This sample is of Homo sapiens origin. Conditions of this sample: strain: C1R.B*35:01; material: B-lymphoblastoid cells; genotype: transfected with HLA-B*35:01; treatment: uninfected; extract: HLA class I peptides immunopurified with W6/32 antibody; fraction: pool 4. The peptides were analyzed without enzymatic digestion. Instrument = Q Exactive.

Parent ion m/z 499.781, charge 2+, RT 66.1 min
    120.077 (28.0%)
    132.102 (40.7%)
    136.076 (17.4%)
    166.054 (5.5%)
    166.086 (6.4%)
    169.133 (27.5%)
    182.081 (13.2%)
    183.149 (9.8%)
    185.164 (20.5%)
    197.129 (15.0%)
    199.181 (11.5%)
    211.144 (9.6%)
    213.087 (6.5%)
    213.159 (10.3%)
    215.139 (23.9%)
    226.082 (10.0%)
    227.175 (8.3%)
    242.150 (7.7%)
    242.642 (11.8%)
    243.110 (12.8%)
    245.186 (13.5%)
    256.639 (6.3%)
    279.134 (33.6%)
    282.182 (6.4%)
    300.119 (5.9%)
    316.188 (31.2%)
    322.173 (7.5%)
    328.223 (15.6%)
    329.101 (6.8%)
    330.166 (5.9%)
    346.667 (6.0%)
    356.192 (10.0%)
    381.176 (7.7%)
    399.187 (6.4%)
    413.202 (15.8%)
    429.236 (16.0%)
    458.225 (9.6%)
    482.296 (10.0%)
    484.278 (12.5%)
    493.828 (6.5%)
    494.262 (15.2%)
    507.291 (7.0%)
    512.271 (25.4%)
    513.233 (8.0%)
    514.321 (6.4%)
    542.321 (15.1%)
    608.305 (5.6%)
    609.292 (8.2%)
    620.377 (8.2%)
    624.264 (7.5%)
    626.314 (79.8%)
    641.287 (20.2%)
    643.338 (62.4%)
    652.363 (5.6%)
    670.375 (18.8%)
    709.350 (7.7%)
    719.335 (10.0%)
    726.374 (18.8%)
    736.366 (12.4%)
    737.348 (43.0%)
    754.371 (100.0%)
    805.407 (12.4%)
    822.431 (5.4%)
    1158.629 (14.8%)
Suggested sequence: LPDSVNQLL
Estimated probability: 98%
Share of listed intensity explained: 45% | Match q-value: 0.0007 | Species: Homo sapiens | Measured neutral mass: 997.547 Da | Stretches of unproven order: L1-P2, D3-S4
Explained peaks: 754.371: b7 | 626.314: b6 | 737.348: b7-17 | 132.102: y1 | 512.271: b5 | 641.287: internal-PDSVNQ | 726.374: a7 | 413.202: b4 | 494.262: b5-18 | 245.186: y2 | 484.278: a5 | 736.366: b7-18 | 356.192: internal-NQL | 183.149: a2 | 211.144: b2 | 227.175: y2-18 | 609.292: b6-17 | 513.233: internal-PDSVN | 399.187: internal-PDSV | 300.119: internal-PDS | 608.305: b6-18